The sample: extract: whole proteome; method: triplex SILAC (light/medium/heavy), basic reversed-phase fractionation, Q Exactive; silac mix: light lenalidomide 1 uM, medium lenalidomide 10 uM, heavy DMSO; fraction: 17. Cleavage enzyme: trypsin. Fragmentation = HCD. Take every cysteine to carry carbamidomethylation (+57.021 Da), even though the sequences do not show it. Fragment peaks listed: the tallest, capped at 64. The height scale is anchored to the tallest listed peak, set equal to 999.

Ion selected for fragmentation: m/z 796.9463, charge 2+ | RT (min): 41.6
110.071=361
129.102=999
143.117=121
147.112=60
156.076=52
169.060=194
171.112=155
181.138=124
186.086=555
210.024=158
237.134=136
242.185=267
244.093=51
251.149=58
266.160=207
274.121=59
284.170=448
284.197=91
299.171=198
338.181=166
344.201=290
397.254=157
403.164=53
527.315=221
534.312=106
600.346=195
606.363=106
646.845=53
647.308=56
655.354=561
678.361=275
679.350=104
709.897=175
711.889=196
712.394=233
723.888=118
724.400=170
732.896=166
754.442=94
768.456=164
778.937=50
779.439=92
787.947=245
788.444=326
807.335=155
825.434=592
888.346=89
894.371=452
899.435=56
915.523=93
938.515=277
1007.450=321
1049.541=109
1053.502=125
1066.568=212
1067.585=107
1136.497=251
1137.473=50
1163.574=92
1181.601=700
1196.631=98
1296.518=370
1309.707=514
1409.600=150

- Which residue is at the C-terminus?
  Lysine [K].

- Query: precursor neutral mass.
  1591.878 Da [(m/z − 1.00728) × 2].

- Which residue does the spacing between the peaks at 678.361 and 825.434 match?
  Between the peaks lies a gap of 147.073, matching phenylalanine (F), for which the residue mass is 147.068.

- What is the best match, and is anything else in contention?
  GLIKDQIFGSHLHK
ID confidence: 99%

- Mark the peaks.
  129.102 y1-H2O, 1181.601 y10, 825.434 y7, 655.354 y11 2+, 1309.707 b12, 284.170 y2, 110.071 imm H, 788.444 precursor-NH3 2+, 938.515 y8, 678.361 y6, 242.185 int. IK, 787.947 precursor-H2O 2+, 712.394 y12 2+ isotope, 527.315 b5, 1066.568 y9, 266.160 y2-H2O, 711.889 y12 2+, 338.181 int. SHL, 768.456 b7, 397.254 y3, 171.112 b2, 143.117 a2, 723.888 b13 2+, 1049.541 y9-NH3, 534.312 y4, 1196.631 b11, 915.523 b8, 1163.574 y10-H2O, 284.197 b3, 147.112 y1, 251.149 int. HL, 646.845 b12-NH3 2+, 244.093 int. DQ